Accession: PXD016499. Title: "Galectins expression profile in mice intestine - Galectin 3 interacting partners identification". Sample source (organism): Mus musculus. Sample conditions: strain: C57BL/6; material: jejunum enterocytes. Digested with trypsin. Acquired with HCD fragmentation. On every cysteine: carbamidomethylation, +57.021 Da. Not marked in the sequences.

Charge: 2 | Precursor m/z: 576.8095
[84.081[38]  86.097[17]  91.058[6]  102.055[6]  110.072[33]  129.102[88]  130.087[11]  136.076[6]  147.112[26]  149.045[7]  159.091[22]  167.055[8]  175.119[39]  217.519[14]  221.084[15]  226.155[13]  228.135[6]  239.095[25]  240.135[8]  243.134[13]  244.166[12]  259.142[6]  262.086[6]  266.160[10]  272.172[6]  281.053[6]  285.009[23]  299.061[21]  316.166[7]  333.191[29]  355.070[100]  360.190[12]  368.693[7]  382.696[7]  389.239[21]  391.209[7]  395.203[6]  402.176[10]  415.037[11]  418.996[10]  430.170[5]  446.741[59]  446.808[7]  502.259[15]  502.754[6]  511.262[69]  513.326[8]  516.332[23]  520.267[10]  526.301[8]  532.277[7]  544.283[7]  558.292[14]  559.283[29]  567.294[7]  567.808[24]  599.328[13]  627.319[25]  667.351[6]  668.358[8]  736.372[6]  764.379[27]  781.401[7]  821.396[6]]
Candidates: {"(ac)-RSQNVHKEL": "likely, 65%", "something else": "unlikely, 35%"}
Measured neutral mass: 1151.604 Da
Ion assignments:
[84.081[38][K-NH3 immonium]  86.097[17][L/I immonium]  91.058[6][?]  102.055[6][E immonium]  110.072[33][H immonium]  129.102[88][?]  130.087[11][?]  136.076[6][?]  147.112[26][?]  149.045[7][?]  159.091[22][?]  167.055[8][?]  175.119[39][?]  217.519[14][?]  221.084[15][?]  226.155[13][?]  228.135[6][?]  239.095[25][?]  240.135[8][?]  243.134[13][y2-H2O]  244.166[12][?]  259.142[6][?]  262.086[6][?]  266.160[10][?]  272.172[6][?]  281.053[6][?]  285.009[23][?]  299.061[21][?]  316.166[7][?]  333.191[29][?]  355.070[100][?]  360.190[12][?]  368.693[7][?]  382.696[7][b6++]  389.239[21][y3]  391.209[7][?]  395.203[6][int(HKE)]  402.176[10][?]  415.037[11][?]  418.996[10][?]  430.170[5][?]  446.741[59][b7++]  446.808[7][?]  502.259[15][b8-H2O++]  502.754[6][b8-NH3++]  511.262[69][b8++]  513.326[8][?]  516.332[23][?]  520.267[10][?]  526.301[8][y4]  532.277[7][?]  544.283[7][?]  558.292[14][?]  559.283[29][?]  567.294[7][?]  567.808[24][p-H2O++]  599.328[13][a5]  627.319[25][b5]  667.351[6][?]  668.358[8][?]  736.372[6][?]  764.379[27][b6]  781.401[7][?]  821.396[6][?]]